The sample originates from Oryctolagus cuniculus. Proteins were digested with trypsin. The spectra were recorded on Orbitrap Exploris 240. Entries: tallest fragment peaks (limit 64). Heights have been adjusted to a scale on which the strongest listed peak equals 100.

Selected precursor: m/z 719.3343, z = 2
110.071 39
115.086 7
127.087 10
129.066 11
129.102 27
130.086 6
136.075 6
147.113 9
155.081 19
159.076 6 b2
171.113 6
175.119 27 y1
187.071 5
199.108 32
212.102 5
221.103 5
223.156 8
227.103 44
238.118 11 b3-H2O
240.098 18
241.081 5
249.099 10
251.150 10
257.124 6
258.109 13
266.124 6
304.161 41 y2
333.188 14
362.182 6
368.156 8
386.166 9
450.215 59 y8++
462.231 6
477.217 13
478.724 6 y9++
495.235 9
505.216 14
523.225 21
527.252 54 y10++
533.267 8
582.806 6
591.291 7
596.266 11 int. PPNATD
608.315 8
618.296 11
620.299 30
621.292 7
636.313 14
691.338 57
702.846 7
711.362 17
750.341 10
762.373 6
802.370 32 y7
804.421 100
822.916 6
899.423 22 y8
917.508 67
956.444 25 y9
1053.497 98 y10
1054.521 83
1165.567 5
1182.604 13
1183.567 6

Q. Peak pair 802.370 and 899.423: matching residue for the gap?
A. The step is 97.053; proline (P) has residue mass 97.053 and matches it.

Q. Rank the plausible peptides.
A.
1. GTPEPGPPNATDER | 0.99

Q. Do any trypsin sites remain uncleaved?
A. The peptide contains none.

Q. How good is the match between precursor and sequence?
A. The expected m/z is 719.3339, making the error +0.6 ppm.

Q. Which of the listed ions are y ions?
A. y1, y2, y7, y8, y9 and y10.